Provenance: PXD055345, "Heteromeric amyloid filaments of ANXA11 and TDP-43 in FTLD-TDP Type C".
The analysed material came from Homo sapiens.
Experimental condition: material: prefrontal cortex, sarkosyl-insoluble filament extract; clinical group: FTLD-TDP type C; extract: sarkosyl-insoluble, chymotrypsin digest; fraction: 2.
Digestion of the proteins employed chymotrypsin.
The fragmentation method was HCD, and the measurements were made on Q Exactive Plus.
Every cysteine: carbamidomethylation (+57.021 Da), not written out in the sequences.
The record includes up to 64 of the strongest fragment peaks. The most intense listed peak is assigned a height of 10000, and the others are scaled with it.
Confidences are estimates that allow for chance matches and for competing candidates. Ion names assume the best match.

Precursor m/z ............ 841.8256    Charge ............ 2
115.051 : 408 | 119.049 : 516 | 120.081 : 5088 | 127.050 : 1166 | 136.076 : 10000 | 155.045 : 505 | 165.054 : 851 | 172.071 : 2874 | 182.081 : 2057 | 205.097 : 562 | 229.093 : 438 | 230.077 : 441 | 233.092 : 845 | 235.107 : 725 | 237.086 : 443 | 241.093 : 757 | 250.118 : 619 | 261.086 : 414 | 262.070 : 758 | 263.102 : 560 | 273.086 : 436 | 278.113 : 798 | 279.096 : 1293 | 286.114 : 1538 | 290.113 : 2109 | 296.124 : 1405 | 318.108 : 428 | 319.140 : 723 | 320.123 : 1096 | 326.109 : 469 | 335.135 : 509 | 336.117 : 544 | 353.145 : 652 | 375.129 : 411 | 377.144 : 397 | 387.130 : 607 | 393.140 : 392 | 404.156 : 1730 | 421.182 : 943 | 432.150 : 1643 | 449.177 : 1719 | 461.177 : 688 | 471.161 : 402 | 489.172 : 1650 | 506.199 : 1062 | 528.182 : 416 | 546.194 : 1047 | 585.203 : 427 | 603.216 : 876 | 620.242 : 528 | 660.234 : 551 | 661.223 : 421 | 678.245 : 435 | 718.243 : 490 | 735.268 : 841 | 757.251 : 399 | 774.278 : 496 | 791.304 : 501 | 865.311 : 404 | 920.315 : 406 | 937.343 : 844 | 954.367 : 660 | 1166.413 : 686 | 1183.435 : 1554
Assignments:
| m/z | ion |
|---|---|
| 182.081 | y1 |
| 296.124 | y2 |
| 353.145 | y3 |
| 115.051 | b2 |
| 172.071 | b3 |
| 286.114 | b4 |
| 449.177 | b5 |
| 506.199 | b6 |
| 620.242 | b8 |
| 791.304 | b10 |
| 954.367 | b11 |
| 1183.435 | b13 |
| 278.113 | y2-H2O |
| 279.096 | y2-NH3 |
| 335.135 | y3-H2O |
| 336.117 | y3-NH3 |
| 432.150 | b5-NH3 |
| 489.172 | b6-NH3 |
| 546.194 | b7-NH3 |
| 603.216 | b8-NH3 |
| 660.234 | b9-NH3 |
| 774.278 | b10-NH3 |
| 937.343 | b11-NH3 |
| 1166.413 | b13-NH3 |
| 421.182 | a5 |
| 205.097 | int(FG) |
| 229.093 | int(GGN) |
| 230.077 | int(ND) |
| 235.107 | int(DF-CO) |
| 263.102 | int(DF) |
| 319.140 | int(FGN) |
| 320.123 | int(DFG) |
| 377.144 | int(NDF) |
| 393.140 | int(YND) |
| 120.081 | imm F |
| 136.076 | imm Y |
Leading candidate: GGGNYGGGGNYNDFGNY (almost certain)
Formula: C72H91N21O27 | Precursor mass error: -1.6 ppm | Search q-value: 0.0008 | Neutral mass: 1681.637 Da